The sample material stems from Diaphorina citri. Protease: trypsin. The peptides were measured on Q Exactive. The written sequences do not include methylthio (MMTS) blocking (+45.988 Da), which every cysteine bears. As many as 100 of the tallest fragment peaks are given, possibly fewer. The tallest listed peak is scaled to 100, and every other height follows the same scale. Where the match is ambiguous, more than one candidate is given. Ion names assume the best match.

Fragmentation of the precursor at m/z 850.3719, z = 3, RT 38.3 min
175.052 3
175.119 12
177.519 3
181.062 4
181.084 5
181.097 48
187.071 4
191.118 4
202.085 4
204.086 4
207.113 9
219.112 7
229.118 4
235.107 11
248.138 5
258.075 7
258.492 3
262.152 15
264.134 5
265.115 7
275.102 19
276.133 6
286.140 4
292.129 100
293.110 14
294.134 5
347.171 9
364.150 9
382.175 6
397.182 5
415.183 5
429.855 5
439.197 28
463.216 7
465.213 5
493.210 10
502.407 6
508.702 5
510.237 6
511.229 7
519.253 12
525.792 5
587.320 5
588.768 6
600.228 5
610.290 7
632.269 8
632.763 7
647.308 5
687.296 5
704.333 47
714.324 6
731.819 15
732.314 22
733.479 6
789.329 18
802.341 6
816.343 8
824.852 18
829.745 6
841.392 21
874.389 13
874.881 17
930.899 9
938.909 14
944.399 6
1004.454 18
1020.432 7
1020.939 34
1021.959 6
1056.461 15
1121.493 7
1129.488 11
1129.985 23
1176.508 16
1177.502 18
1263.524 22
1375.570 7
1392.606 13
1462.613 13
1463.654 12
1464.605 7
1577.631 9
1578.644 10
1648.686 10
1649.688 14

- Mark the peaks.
  175.119 (y1) | 262.152 (y2) | 519.253 (y4) | 647.308 (y5) | 704.333 (y6) | 841.392 (y7) | 1004.454 (y8) | 1176.508 (y10) | 1263.524 (y11) | 632.269 (y11++) | 1462.613 (y13) | 731.819 (y13++) | 1577.631 (y14) | 789.329 (y14++) | 1648.686 (y15) | 824.852 (y15++) | 874.389 (y16++) | 938.909 (y17++) | 1020.432 (y18++) | 1129.488 (y20++) | 292.129 (b2) | 439.197 (b3) | 510.237 (b4) | 802.341 (b6) | 687.296 (y6-NH3) | 816.343 (y15-NH3++) | 275.102 (b2-NH3) | 493.210 (b4-NH3) | 264.134 (a2) | 187.071 (AD internal) | 191.118 (FA-CO internal) | 207.113 (AY-CO internal) | 219.112 (FA internal) | 229.118 (EV internal) | 235.107 (AY internal) | 248.138 (QF-CO internal) | 276.133 (QF internal) | 286.140 (VAD internal) | 347.171 (QFA internal) | 364.150 (AYE internal) | 382.175 (FAY internal) | 415.183 (EVAD internal) | 463.216 (AYEV internal) | 1129.985 (y20++ 13C) | 1177.502 (y10 13C) | 1578.644 (y14 13C) | 1649.688 (y15 13C)

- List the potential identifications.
  YQFAYEVADAQSGDYHGQQESR (very high)